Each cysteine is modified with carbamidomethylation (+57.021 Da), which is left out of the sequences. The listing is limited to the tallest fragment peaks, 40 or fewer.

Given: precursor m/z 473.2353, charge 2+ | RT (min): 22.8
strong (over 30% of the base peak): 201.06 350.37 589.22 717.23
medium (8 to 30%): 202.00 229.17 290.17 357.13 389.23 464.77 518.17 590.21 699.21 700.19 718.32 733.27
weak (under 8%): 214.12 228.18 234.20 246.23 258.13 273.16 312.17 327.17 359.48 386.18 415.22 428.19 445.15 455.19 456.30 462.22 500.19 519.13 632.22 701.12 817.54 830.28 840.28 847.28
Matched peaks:
- a2, 201.06
- b2, 229.17
- y2-NH3, 273.16
- y2, 290.17
- y6-H2O++, 350.37
- b3, 357.13
- y3, 389.23
- b4, 428.19
- y4-H2O, 500.19
- y4, 518.17
- y4 M+1, 519.13
- y5, 589.22
- y5 M+1, 590.21
- y6-H2O, 699.21
- y6-NH3, 700.19
- y6-NH3 M+1, 701.12
- y6, 717.23
- y6 M+1, 718.32
- y7, 830.28
Proposed sequence: DIQAEVDR
How sure: confident
Modifications: none
Chemical formula: C38H64N12O16
Precursor error: -0.3 ppm
Matched intensity: 79%
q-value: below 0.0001
Protein: Uncharacterized protein YpjD (ypjD, P42979)
Protein positions: 8-15
Residues whose order the peaks leave open: D7-R8

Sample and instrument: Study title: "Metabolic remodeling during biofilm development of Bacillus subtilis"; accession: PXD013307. Source organism: Bacillus subtilis subsp. subtilis NCIB 3610 = ATCC 6051 = DSM 10. Experimental condition: strain: NCIB 3610; material: pellicle biofilm cells; time: 32 h. Protein digestion was performed with trypsin. The experiment used HCD for fragmentation. Fragment masses are of low resolution, good to about 0.5 m/z.